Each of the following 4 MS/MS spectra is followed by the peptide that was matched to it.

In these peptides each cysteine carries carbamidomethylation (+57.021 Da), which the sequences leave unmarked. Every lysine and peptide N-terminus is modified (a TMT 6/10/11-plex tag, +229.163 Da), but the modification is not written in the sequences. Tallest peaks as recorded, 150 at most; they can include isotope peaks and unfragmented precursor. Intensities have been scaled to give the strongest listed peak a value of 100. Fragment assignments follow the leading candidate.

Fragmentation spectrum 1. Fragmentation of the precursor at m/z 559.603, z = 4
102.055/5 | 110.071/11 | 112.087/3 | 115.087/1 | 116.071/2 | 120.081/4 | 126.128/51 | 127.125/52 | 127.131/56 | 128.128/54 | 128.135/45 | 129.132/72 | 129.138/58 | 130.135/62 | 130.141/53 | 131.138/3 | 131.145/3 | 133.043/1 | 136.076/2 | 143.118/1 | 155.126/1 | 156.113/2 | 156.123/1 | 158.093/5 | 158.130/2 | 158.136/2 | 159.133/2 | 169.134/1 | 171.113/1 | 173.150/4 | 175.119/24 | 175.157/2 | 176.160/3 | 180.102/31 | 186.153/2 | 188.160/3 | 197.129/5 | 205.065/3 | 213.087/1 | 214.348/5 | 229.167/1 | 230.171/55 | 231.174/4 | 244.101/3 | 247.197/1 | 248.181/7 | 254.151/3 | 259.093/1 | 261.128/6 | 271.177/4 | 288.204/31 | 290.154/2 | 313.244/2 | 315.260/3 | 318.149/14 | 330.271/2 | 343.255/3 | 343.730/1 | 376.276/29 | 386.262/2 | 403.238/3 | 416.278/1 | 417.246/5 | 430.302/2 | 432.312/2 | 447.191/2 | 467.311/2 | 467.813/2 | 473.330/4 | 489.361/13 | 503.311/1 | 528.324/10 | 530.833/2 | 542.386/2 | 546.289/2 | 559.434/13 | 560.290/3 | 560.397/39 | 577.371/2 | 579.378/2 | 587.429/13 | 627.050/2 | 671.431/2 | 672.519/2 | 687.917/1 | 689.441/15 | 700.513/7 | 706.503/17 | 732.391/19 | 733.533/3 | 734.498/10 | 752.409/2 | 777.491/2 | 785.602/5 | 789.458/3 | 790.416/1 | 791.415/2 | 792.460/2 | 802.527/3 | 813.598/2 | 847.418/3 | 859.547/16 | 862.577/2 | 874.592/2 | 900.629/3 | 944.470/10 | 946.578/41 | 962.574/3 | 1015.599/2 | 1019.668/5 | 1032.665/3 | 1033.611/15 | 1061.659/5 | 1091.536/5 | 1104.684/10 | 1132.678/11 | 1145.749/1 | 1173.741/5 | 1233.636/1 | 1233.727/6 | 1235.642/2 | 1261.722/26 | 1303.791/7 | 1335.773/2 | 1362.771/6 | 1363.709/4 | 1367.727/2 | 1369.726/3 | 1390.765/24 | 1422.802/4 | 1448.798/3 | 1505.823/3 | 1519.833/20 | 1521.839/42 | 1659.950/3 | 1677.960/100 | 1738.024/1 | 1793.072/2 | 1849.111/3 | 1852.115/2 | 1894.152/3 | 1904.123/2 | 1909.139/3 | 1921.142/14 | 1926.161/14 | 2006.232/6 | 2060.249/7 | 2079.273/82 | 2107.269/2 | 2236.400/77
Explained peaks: 102.055 is immonium E, 126.128 is reporter, 127.125 is reporter, 127.131 is reporter, 128.128 is reporter, 128.135 is reporter, 129.132 is reporter, 129.138 is reporter, 130.135 is reporter, 130.141 is reporter, 131.138 is reporter, 131.145 is reporter, 133.043 is immonium C(cam), 230.171 is intact tag, 231.174 is intact tag 13C, 315.260 is a1, 343.255 is b1, 376.276 is y1, 467.311 is y4^2, 467.813 is y4^2 13C, 530.833 is b5^2, 672.519 is a2, 700.513 is b2, 733.533 is y2, 785.602 is a3, 813.598 is b3, 862.577 is y3, 900.629 is b4, 1145.749 is a6, 1173.741 is b6, 1335.773 is y7, 1422.802 is y8
Proposed sequence: LKISCLEAEKK (probable, 90%)
Measured neutral mass: 2234.383 Da

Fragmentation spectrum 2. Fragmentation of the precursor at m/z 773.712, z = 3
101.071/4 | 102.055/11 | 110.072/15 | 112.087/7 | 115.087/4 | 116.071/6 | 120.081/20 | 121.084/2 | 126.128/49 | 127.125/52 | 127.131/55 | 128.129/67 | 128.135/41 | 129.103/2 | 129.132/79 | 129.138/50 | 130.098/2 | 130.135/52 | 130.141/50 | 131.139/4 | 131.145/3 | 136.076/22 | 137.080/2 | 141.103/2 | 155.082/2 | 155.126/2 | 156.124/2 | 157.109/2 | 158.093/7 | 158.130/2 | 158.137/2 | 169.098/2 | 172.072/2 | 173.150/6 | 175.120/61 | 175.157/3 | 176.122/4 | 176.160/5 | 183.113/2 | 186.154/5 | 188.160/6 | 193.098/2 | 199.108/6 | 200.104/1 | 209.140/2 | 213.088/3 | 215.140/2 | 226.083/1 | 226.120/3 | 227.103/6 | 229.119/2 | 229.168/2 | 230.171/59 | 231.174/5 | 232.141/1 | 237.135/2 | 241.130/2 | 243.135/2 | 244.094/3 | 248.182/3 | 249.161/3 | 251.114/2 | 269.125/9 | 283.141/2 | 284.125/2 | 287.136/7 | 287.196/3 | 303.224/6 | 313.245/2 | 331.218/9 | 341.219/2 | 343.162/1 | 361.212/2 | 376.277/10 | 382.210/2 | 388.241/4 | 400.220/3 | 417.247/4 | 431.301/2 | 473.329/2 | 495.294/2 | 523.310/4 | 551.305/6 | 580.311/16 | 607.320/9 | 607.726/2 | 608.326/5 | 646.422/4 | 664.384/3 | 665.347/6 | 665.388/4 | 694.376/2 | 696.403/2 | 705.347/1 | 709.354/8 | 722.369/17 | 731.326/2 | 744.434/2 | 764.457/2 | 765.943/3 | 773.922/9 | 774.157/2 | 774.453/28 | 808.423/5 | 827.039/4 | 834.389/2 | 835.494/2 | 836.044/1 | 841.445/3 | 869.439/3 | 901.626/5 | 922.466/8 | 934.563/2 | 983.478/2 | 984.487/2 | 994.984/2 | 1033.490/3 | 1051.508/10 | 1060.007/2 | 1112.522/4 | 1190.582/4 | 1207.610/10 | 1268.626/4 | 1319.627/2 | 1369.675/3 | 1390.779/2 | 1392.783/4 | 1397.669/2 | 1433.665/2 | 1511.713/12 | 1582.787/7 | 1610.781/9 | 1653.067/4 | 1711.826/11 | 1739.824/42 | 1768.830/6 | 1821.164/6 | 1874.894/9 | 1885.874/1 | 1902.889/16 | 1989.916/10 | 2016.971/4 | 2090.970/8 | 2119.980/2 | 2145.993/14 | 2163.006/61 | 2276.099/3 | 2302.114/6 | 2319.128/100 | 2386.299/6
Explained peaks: 102.055 is immonium E, 112.087 is immonium R-NH3, 120.081 is immonium F, 121.084 is immonium F 13C, 126.128 is reporter, 127.125 is reporter, 127.131 is reporter, 128.129 is reporter, 128.135 is reporter, 129.132 is reporter, 129.138 is reporter, 130.135 is reporter, 130.141 is reporter, 131.139 is reporter, 131.145 is reporter, 136.076 is immonium Y, 137.080 is immonium Y 13C, 157.109 is y1-H2O, 158.093 is y1-NH3, 172.072 is internal GGG, 175.120 is y1, 176.122 is y1 13C, 215.140 is internal IE-CO, 226.083 is internal NE-H2O, 229.119 is internal VE, 230.171 is intact tag, 231.174 is intact tag 13C, 243.135 is internal IE, 244.094 is internal NE, 287.136 is y2-NH3, 303.224 is a1, 331.218 is b1, 343.162 is internal ENV, 388.241 is b2, 400.220 is y3-NH3, 417.247 is y3, 523.310 is a3, 551.305 is b3, 580.311 is y4, 665.347 is b5, 694.376 is a6, 709.354 is y5, 722.369 is b6, 808.423 is y6, 841.445 is a7, 869.439 is b7, 922.466 is y7, 983.478 is b8, 984.487 is b8 13C, 1033.490 is y8-H2O, 1051.508 is y8, 1112.522 is b9, 1190.582 is y9-NH3, 1207.610 is y9, 1268.626 is b10, 1319.627 is y10-NH3, 1369.675 is a11, 1397.669 is b11, 1433.665 is y11-NH3, 1511.713 is b12, 1582.787 is a13, 1610.781 is b13, 1711.826 is a14, 1739.824 is b14, 1768.830 is y15, 1874.894 is a15, 1885.874 is b15-NH3, 1902.889 is b15, 2319.128 is p
Proposed sequence: TGYGGGFNERENVEYIER (secure, 99%)
Measured neutral mass: 2318.114 Da

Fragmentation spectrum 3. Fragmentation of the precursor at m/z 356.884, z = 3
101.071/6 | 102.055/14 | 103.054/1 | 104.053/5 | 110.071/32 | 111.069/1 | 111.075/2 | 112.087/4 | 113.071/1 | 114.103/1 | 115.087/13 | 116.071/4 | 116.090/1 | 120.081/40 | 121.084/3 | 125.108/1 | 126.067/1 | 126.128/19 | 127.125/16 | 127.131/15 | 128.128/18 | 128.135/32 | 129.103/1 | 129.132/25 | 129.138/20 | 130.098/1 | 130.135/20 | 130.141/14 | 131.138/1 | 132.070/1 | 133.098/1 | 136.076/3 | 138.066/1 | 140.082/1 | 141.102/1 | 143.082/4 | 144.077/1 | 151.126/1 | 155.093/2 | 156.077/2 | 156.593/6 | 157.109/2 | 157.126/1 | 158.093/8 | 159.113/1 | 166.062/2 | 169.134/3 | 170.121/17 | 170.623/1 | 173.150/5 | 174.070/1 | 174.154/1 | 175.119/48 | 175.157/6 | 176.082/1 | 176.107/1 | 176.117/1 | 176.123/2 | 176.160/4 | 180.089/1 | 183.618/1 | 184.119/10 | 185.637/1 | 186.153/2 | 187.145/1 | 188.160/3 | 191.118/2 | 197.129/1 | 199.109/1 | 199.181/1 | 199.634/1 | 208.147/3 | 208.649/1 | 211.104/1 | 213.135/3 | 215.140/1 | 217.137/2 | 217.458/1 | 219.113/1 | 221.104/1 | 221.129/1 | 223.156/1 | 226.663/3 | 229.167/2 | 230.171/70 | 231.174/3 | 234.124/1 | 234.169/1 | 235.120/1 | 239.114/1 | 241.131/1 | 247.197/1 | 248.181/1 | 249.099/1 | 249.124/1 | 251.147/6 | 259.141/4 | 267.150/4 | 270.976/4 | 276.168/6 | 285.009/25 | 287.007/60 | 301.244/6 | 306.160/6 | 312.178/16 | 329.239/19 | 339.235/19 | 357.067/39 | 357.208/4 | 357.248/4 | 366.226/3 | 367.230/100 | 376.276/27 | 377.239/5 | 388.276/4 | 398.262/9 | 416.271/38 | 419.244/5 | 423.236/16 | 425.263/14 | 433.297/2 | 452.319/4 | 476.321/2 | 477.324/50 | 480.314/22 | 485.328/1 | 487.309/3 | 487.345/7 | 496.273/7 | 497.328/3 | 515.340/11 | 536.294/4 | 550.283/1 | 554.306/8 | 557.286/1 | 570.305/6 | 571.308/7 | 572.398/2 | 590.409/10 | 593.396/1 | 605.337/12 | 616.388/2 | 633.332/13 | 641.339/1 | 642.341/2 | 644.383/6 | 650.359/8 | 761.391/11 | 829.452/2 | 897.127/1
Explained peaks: 102.055 is immonium E, 110.071 is immonium H, 111.075 is immonium H 13C, 112.087 is immonium R-NH3, 126.128 is reporter, 127.125 is reporter, 127.131 is reporter, 128.128 is reporter, 128.135 is reporter, 129.132 is reporter, 129.138 is reporter, 130.135 is reporter, 130.141 is reporter, 131.138 is reporter, 156.593 is y2^2, 157.109 is y1-H2O, 158.093 is y1-NH3, 175.119 is y1, 213.135 is y3^2, 230.171 is intact tag, 231.174 is intact tag 13C, 301.244 is a1, 312.178 is y2, 329.239 is b1, 388.276 is a2, 398.262 is b2-H2O, 416.271 is b2, 425.263 is y3, 487.345 is a3, 497.328 is b3-H2O, 515.340 is b3, 536.294 is y4-H2O, 554.306 is y4, 616.388 is a4, 644.383 is b4
Proposed sequence: VSVELHR (secure, 98%)
Measured neutral mass: 1067.630 Da

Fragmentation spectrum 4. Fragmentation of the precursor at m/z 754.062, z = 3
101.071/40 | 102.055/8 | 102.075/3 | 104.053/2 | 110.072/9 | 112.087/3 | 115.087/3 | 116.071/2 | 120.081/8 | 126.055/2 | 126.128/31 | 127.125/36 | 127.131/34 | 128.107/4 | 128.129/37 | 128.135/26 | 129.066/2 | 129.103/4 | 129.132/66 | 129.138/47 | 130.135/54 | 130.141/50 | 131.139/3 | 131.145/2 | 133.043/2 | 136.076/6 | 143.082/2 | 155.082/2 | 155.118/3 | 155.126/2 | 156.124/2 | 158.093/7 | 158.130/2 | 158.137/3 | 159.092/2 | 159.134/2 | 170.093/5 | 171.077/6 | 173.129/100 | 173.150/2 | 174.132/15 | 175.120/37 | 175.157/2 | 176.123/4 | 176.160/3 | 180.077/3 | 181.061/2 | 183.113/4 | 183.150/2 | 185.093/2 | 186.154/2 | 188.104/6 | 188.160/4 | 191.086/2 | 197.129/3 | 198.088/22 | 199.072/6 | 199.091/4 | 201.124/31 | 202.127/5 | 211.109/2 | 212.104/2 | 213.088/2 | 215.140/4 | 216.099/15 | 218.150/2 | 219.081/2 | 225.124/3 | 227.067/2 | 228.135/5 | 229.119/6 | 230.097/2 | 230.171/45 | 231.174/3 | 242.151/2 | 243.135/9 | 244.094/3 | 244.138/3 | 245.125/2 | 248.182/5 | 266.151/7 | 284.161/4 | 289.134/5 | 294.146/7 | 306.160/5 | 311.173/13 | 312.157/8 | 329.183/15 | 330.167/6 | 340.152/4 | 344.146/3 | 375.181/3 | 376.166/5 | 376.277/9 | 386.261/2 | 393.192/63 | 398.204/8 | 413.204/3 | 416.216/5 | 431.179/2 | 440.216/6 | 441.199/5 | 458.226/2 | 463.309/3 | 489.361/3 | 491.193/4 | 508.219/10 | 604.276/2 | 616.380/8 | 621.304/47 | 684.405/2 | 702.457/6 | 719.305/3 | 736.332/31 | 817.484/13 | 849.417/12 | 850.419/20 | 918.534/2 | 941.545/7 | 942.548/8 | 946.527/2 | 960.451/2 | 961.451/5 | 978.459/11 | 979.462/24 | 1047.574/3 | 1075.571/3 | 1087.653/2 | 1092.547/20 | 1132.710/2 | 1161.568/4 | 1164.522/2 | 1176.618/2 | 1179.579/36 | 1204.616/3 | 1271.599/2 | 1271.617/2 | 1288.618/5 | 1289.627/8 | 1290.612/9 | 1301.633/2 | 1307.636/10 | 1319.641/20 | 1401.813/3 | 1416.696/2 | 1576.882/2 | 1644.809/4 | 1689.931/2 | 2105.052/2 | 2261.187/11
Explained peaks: 101.071 is immonium Q, 102.055 is immonium E, 102.075 is immonium Q 13C, 112.087 is immonium R-NH3, 126.128 is reporter, 127.125 is reporter, 127.131 is reporter, 128.129 is reporter, 128.135 is reporter, 129.132 is reporter, 129.138 is reporter, 130.135 is reporter, 130.141 is reporter, 131.139 is reporter, 131.145 is reporter, 158.093 is y1-NH3, 175.120 is y1, 176.123 is y1 13C, 230.171 is intact tag, 231.174 is intact tag 13C, 245.125 is y2-NH3, 616.380 is y5, 702.457 is b2, 817.484 is b3, 918.534 is a4, 941.545 is y8, 946.527 is b4, 1047.574 is a5, 1075.571 is b5, 1176.618 is a6, 1204.616 is b6, 1301.633 is b7-H2O, 1319.641 is b7, 1416.696 is b8, 1644.809 is b10
Proposed sequence: KDDEEEDPLDQLISR (probable, 90%)
Measured neutral mass: 2259.164 Da

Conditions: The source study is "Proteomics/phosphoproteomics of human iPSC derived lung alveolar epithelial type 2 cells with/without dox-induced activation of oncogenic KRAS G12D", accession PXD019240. The biological source of the sample is Homo sapiens. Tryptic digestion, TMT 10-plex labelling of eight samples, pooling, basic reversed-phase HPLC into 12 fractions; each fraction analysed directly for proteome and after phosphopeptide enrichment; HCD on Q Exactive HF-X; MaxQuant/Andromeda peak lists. Cleavage enzyme: trypsin. Acquisition instrument: Q Exactive HF-X. These are deconvoluted peaks, so an ion of higher charge, the precursor included, can appear at its 1+ m/z.